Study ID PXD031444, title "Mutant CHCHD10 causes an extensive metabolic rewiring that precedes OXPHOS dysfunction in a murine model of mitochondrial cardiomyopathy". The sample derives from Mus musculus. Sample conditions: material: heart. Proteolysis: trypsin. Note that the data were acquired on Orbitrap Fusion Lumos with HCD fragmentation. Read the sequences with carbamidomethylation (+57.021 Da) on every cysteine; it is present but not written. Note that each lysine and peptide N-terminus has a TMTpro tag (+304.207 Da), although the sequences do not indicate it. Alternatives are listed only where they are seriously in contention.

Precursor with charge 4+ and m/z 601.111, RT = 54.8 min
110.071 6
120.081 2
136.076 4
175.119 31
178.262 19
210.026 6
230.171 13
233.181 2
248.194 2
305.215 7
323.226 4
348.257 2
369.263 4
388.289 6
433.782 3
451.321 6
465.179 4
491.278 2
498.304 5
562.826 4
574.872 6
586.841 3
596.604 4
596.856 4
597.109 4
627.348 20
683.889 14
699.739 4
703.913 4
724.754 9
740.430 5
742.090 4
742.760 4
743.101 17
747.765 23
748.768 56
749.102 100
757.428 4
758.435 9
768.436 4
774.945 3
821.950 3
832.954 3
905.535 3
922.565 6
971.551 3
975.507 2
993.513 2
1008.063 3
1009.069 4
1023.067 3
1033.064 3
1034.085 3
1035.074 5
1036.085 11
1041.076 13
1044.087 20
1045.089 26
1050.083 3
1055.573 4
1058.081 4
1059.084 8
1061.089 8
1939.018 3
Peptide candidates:
1. KEEEELISLKDR (0.99)
Elemental formula: C87[13C]21H184N20[15N]6O33
Share of listed intensity explained: 26%
Bonds covered: 8 of 11
Observed mass: 2400.415 Da
Marked peaks: y1 at 175.119 | intact tag at 305.215 | b1²⁺ at 369.263 | b2²⁺ at 433.782 | b3²⁺ at 498.304 | b4²⁺ at 562.826 | y7²⁺ at 574.872 | parent-H2O⁴⁺ at 596.604 | parent-NH3⁴⁺ at 596.856 | parent-NH3⁴⁺ M+1 at 597.109 | b5²⁺ at 627.348 | b6²⁺ at 683.889 | y9²⁺ at 703.913 | b7²⁺ at 740.430 | b11³⁺ at 743.101 | y10²⁺ at 768.436 | b8-H2O²⁺ at 774.945 | y11²⁺ at 832.954 | y5-NH3 at 905.535 | y5 at 922.565